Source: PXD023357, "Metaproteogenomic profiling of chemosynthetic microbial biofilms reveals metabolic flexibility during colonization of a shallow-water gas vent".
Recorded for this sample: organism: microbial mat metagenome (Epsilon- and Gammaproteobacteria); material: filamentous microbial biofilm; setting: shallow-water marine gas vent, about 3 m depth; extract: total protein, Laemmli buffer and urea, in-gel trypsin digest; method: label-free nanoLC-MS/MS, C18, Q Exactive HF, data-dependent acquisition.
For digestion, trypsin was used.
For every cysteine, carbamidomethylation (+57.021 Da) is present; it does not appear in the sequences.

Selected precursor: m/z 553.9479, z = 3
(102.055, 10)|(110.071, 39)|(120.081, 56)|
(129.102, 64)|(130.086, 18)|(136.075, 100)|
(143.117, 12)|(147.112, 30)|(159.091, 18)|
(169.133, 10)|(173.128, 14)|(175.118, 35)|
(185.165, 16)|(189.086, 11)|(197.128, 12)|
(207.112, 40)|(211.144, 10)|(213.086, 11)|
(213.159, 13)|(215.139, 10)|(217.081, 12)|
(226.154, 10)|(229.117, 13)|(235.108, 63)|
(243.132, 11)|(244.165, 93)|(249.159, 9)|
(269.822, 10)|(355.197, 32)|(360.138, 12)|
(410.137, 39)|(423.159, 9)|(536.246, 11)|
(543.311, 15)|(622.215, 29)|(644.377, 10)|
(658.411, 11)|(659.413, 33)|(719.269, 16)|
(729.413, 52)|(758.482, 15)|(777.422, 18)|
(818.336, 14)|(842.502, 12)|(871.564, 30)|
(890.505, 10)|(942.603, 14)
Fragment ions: 244.17 = y2; 129.10 = y1-H2O; 120.08 = F immonium; 729.41 = y7; 410.14 = b3; 355.20 = y3-H2O; 147.11 = y1; 622.22 = b5; 130.09 = y1-NH3; 719.27 = b6; 543.31 = y5; 818.34 = b7; 842.50 = y8; 226.15 = y2-H2O; 102.06 = E immonium
ID: M(+15.99)DFPDPVISVAVEPK (very strong)
Modifications: oxidation on M1; Chemical formula: C75H118N16O24S; Calculated mass: 1658.8226 Da; Precursor mass error: -0.4 ppm; Bonds covered: 8 of 14; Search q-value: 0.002; Precursor neutral mass: 1658.822 Da